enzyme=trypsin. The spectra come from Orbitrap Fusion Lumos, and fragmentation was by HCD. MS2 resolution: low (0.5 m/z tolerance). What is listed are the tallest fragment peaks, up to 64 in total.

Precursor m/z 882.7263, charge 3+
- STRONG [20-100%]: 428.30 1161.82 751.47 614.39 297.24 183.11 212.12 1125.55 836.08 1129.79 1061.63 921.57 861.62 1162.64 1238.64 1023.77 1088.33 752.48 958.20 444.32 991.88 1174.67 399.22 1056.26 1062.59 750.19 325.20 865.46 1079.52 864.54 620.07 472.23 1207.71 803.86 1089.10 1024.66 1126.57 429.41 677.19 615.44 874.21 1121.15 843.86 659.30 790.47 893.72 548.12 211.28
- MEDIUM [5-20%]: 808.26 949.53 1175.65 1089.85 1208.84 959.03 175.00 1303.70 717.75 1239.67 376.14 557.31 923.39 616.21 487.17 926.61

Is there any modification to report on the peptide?
Yes, it has oxidation on M16.

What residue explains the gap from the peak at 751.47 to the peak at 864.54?
The spacing comes out at 113.07. That corresponds to leucine or isoleucine (L/I), residue mass 113.08.

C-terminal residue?
R = arginine.

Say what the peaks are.
212.12 is b3 | 325.20 is b4 | 428.30 is y4 | 429.41 is y4 13C | 472.23 is b5 | 557.31 is y5 | 614.39 is y6 | 615.44 is y6 13C | 620.07 is y12^2+ | 750.19 is y14^2+ | 751.47 is y7 | 752.48 is y7 13C | 836.08 is y16^2+ | 864.54 is y8 | 893.72 is y17^2+ | 921.57 is y9 | 958.20 is y18^2+ | 1023.77 is y19^2+ | 1088.33 is y20^2+ | 1125.55 is y11 | 1126.57 is y11 13C | 1161.82 is y21^2+ | 1238.64 is y12 | 1239.67 is y12 13C

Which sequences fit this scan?
GGPIFEMEDGDMEIGM(ox)GIHGEPGVR
Match probability: 0.99
Close rivals: none

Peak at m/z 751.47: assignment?
It is y7 at m/z 751.47: the last 7 residues (HGEPGVR), charge 1+.